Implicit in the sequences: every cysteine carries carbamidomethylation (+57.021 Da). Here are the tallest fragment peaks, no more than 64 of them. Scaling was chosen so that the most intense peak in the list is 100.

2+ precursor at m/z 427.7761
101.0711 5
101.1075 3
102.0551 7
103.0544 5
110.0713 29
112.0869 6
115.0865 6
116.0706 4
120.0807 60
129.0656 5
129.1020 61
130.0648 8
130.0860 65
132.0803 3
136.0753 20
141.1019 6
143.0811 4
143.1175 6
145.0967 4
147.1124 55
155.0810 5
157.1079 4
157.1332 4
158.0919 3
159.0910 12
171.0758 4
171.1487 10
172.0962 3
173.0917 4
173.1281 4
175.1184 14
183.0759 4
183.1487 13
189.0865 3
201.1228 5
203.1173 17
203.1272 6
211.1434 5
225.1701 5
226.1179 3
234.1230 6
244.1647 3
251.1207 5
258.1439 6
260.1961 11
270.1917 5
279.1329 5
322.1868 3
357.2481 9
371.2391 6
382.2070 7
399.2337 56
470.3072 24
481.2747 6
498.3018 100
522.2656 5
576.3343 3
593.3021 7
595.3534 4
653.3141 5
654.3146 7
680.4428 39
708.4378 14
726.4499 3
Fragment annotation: 147.1124: y1 +K | 260.1961: y2 +L | 357.2481: y3 +P | 270.1917: b2 +RL | 399.2337: b3 +E | 498.3018: b4 +V | 595.3534: b5 +P | 708.4378: b6 +L | 129.1020: y1-H2O | 130.0860: y1-NH3 | 382.2070: b3-NH3 | 481.2747: b4-NH3 | 371.2391: a3 | 470.3072: a4 | 680.4428: a6 | 183.1487: internal-PL-CO | 211.1434: internal-PL | 101.1075: immonium K | 102.0551: immonium E | 112.0869: immonium R-NH3
Top candidate: RLEVPLK (good, 95%)
Molecular formula: C39H71N11O10 | Calculated mass: 853.5385 Da | Explained intensity: 60% | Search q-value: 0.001 | Specificity: one end was not made by the enzyme

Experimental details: In terms of species, the sample is from Rattus norvegicus. Experimental condition: method: nanoLC-MS/MS, data-dependent acquisition, label-free. The proteins underwent trypsin digestion.